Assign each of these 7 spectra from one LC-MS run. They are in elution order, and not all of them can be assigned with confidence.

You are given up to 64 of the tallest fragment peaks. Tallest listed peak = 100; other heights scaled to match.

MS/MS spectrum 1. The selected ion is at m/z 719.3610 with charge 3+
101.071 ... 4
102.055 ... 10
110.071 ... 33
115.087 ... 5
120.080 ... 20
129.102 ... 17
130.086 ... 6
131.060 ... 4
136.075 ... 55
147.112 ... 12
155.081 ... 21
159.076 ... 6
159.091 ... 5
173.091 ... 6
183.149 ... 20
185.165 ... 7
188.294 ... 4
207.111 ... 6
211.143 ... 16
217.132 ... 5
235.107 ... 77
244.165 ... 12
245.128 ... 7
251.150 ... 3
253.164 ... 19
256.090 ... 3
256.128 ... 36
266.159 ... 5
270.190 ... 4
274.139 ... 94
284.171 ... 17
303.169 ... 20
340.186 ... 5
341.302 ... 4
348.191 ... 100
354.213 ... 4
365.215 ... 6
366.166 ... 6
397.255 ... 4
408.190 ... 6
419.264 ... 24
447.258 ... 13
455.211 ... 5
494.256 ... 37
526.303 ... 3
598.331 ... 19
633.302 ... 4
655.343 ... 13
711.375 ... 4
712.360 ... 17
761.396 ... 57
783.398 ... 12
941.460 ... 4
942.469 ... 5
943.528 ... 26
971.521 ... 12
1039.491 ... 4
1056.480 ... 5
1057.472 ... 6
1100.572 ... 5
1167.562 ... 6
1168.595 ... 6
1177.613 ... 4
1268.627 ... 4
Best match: KGPAPFYPLEDGTAGEQ[Deamidated]LHK
Confidence: 0.98
Explained peaks: y1 147.112, y2 284.171, y3 397.255, y5 655.343, y6 712.360, y7 783.398, y9 941.460, b4 354.213, b6 598.331, b7 761.396, b9 971.521, b10 1100.572, y1-18 129.102, y1-17 130.086, y2-18 266.159, b5-18^2 217.132, int PLE 340.186, int PFY 408.190, int PLED 455.211, immonium E 102.055, immonium H 110.071, immonium F 120.080, immonium Y 136.075, y9 M+1 942.469

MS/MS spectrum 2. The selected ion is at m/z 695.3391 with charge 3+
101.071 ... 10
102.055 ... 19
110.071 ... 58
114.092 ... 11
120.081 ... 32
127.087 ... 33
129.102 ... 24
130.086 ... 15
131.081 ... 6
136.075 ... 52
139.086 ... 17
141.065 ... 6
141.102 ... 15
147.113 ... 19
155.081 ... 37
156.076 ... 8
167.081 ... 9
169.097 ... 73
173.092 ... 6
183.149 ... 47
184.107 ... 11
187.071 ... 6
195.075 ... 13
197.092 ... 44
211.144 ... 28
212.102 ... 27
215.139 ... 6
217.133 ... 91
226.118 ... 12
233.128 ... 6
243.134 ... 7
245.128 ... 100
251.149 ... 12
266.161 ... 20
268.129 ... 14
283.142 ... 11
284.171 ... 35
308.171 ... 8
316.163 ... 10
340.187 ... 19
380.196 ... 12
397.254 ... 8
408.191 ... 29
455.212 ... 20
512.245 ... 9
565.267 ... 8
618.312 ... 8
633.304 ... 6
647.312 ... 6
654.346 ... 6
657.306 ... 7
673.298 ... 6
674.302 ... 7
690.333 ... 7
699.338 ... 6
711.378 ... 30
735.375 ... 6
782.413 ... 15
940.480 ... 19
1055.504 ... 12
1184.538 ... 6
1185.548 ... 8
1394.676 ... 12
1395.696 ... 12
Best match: [Carbamidomethyl]-GPAPFYPLEDGTAGEQLHK
Confidence: 0.60
Explained peaks: y1 147.113, y2 284.171, y3 397.254, y5 654.346, y6 711.378, y7 782.413, y9 940.480, y10 1055.504, y11 1184.538, y13 1394.676, b2 212.102, b3 283.142, b4 380.196, b6 690.333, y1-18 129.102, y1-17 130.086, y2-18 266.161, a2 184.107, int APF 316.163, int PLE 340.187, int PFY 408.191, int PLED 455.212, immonium Q 101.071, immonium E 102.055, immonium H 110.071, immonium F 120.081, immonium Y 136.075, y11 M+1 1185.548

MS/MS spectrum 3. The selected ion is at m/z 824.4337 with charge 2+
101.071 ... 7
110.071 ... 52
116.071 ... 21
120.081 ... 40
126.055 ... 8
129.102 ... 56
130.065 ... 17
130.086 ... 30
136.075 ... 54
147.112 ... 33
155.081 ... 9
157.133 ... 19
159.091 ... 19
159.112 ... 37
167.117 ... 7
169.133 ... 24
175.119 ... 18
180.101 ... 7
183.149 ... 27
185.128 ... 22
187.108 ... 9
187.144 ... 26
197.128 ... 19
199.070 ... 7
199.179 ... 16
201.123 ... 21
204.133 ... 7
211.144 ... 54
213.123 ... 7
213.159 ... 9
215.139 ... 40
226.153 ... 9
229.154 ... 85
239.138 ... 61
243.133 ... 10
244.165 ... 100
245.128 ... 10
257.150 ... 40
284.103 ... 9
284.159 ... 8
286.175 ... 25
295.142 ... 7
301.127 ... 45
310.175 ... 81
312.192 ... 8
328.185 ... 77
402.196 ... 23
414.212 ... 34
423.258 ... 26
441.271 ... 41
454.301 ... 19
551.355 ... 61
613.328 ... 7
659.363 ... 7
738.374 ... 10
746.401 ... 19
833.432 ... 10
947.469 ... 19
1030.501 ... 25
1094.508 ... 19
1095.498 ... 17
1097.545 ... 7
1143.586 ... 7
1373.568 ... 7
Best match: [Acetyl]-TIALIM[Oxidation]NSSGSTGLPK
Confidence: 0.85
Explained peaks: y1 147.112, y2 244.165, y7 659.363, y8 746.401, y9 833.432, y10 947.469, y11 1094.508, b2 257.150, b3 328.185, b4 441.271, y1-18 129.102, y1-17 130.086, y2-18 226.153, b2-18 239.138, b3-18 310.175, b4-18 423.258, a1 116.071, a2 229.154, int IA-28 157.133, int LP-28 183.149, int IA 185.128, int LP 211.144

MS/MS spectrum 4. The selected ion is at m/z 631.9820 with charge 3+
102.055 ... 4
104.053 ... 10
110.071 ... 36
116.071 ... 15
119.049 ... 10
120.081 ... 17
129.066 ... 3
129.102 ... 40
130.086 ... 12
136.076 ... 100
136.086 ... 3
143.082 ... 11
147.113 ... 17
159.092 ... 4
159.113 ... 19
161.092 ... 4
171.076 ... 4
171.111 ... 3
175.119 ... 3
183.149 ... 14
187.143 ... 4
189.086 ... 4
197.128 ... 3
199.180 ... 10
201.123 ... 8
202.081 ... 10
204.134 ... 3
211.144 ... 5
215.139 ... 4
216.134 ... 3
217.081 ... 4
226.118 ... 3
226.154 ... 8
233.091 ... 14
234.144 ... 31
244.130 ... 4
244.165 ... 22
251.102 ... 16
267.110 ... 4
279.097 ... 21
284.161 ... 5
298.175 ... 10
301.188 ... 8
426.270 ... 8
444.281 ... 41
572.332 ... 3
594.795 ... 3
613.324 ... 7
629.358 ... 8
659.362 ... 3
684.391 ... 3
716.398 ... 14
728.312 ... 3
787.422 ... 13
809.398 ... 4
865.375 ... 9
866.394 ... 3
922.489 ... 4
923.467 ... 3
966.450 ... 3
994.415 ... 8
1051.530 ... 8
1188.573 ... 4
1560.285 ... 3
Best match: YDLSNLHEIASGGAPLSK with a sodium ion in place of a proton (+21.982 Da); the site is not settled
Confidence: 0.90
Explained peaks: y1 147.113, y2 234.144, y4 444.281, y6 572.332, y7 629.358, y8 716.398, y9 787.422, y11 1051.530, y12 1188.573, y12^2 594.795, b2 279.097, b8 994.415, y1-18 129.102, y1-17 130.086, y2-18 216.134, y4-18 426.270, a2 251.102, int GA 129.066, int PL-28 183.149, int LS 201.123, int SN 202.081, int PL 211.144, int GAP 226.118, int PLS 298.175, immonium H 110.071, immonium Y 136.076

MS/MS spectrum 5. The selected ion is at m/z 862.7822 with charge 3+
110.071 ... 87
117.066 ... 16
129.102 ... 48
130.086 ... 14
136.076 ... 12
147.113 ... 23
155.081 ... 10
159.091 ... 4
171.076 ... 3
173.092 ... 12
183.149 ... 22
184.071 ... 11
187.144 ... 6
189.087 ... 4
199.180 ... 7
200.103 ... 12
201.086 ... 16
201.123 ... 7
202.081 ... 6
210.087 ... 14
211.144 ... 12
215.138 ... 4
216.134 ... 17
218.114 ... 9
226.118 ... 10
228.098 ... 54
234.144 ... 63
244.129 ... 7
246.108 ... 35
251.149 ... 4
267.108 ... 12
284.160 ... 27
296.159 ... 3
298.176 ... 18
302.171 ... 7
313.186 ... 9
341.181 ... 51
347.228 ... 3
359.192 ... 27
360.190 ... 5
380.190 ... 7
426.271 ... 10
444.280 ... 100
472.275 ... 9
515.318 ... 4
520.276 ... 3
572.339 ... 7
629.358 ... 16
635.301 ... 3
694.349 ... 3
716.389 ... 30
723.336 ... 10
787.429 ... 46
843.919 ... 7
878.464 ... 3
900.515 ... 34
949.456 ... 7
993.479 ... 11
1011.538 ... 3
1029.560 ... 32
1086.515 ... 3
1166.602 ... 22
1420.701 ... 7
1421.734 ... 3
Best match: [Carbamidomethyl]-STLIDKYDLSNLHEIASGGAPLSK
Confidence: 0.75
Explained peaks: y1 147.113, y2 234.144, y3 347.228, y4 444.280, y5 515.318, y6 572.339, y7 629.358, y8 716.389, y9 787.429, y10 900.515, y11 1029.560, b2 246.108, b3 359.192, b4 472.275, b7 878.464, b8 993.479, b14^2 843.919, y1-18 129.102, y1-17 130.086, y2-18 216.134, y4-18 426.271, y11-18 1011.538, b2-18 228.098, b3-18 341.181, a1 117.066, a2 218.114, int PL-28 183.149, int SN-18 184.071, int TL-28 187.144, int LS 201.123, int SN 202.081, int PL 211.144, int TL 215.138, int GAP 226.118, int DK 244.129, int LH 251.149, int HE 267.108, int PLS 298.176, int LHE 380.190, int IDKY 520.276, immonium H 110.071, immonium Y 136.076

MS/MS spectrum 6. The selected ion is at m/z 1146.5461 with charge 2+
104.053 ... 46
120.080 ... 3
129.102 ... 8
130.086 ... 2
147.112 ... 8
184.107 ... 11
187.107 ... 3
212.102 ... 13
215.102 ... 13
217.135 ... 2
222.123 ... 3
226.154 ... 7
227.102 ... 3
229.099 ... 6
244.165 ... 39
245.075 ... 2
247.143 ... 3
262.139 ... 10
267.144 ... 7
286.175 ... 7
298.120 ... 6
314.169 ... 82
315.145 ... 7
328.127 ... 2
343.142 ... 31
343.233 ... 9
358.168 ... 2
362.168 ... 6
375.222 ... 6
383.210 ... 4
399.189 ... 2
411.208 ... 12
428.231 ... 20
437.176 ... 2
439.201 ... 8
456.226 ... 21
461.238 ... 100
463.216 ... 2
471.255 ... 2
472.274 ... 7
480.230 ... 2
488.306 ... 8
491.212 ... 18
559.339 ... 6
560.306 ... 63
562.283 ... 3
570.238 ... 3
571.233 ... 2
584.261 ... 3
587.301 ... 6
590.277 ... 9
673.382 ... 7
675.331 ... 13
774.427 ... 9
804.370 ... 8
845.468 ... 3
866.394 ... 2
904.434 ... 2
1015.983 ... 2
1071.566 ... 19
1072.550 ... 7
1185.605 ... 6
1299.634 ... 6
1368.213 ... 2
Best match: [Carbamidomethyl]-GPMIMSGYVNNPEATNALIDK
Confidence: 0.70
Explained peaks: y1 147.112, y2 262.139, y3 375.222, y4 488.306, y5 559.339, y6 673.382, y7 774.427, y8 845.468, y10 1071.566, y11 1185.605, b2 212.102, b3 343.142, b4 456.226, y1-18 129.102, y1-17 130.086, a2 184.107, a3 315.145, a4 428.231, int ATNA 358.168, int PEAT 399.189, int PEATNA 584.261, immonium M 104.053

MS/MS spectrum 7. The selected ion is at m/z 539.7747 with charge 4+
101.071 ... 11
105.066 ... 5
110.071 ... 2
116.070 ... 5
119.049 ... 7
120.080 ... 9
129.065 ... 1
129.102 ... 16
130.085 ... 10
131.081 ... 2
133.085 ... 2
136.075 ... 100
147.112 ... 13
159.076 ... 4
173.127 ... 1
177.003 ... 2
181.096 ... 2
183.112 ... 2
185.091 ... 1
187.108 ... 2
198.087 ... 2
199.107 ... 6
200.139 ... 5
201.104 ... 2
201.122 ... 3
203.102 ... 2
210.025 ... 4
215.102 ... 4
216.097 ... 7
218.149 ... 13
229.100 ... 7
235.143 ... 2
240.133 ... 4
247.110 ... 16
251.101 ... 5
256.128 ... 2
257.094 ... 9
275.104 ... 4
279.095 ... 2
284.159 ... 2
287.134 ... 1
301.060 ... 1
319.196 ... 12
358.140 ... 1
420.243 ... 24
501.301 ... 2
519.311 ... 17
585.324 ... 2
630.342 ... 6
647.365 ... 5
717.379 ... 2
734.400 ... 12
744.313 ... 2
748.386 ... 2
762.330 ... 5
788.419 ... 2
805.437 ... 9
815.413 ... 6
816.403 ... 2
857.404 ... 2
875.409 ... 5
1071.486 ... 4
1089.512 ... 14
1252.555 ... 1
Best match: [Acetyl]-TMTEKEIVDYVASQVTTAK
Confidence: 0.90
Explained peaks: y1 147.112, y2 218.149, y3 319.196, y4 420.243, y5 519.311, y6 647.365, y7 734.400, y8 805.437, b2 275.104, b6 762.330, b7 875.409, b9 1089.512, y1-18 129.102, y1-17 130.085, y2-18 200.139, y2-17 201.122, y5-18 501.301, y6-17 630.342, y7-17 717.379, b2-18 257.094, b3-18 358.140, b6-18 744.313, b7-18 857.404, a1 116.070, a2 247.110, int AS-28 131.081, int AS 159.076, int TT-18 185.091, int VD-28 187.108, int SQ-18 198.087, int TT 203.102, int VD 215.102, int SQ 216.097, int DY-28 251.101, int DY 279.095, int ASQ 287.134, immonium Q 101.071, immonium Y 136.075

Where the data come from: The proteins underwent trypsin digestion. Peptides were fragmented with HCD and the spectra were recorded on Q Exactive.